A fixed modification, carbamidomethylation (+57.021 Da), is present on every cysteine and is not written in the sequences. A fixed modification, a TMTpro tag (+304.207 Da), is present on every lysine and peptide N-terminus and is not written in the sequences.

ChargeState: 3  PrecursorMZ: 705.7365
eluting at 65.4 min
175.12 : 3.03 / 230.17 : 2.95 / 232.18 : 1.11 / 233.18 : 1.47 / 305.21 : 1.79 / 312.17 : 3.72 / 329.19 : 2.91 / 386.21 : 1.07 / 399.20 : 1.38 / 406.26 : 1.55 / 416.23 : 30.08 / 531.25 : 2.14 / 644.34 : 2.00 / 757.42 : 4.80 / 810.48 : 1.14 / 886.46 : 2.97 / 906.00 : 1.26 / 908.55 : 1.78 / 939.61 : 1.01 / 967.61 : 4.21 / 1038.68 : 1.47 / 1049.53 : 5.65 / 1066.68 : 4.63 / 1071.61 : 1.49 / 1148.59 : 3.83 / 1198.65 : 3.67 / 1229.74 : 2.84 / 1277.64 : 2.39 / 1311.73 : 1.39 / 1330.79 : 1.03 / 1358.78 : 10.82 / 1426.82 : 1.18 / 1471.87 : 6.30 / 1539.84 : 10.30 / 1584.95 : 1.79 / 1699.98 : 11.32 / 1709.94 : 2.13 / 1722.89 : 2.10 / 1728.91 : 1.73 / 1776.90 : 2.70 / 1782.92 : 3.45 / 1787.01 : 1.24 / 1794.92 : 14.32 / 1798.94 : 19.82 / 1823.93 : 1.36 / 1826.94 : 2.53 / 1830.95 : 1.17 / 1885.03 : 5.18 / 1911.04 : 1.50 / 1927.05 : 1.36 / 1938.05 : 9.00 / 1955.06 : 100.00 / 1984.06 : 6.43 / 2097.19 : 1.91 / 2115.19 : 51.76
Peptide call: TKEVYELLDSPGR (confidence 99%)
Monoisotopic mass: 2114.1869 Da; Precursor error: +0.4 ppm; Share of listed intensity explained: 45%; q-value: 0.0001; Protein's organism: Rattus norvegicus; Neutral mass: 2114.188 Da; Order not shown by the fragments: P11-G12
Assigned peaks:
- 175.12: y1
- 329.19: y3
- 416.23: y4
- 531.25: y5
- 644.34: y6
- 757.42: y7
- 886.46: y8
- 1049.53: y9
- 1148.59: y10
- 1277.64: y11
- 1709.94: y12
- 406.26: b1
- 967.61: b3
- 1066.68: b4
- 1229.74: b5
- 1358.78: b6
- 1471.87: b7
- 1584.95: b8
- 1699.98: b9
- 1787.01: b10
- 312.17: y3-17
- 399.20: y4-17
- 939.61: a3
- 1038.68: a4
- 1330.79: a6
- 2115.19: parent
- 305.21: tag ion

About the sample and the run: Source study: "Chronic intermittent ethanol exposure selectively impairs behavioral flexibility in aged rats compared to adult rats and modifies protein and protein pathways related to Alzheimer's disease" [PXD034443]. The sample analysed here came from Rattus norvegicus. Sample conditions: material: hippocampus; time: aged (70 weeks old at start); tmt mix: ethanol gavage and water gavage rats; fraction: 3. The proteins had been digested by trypsin. These spectra were measured on Q Exactive HF.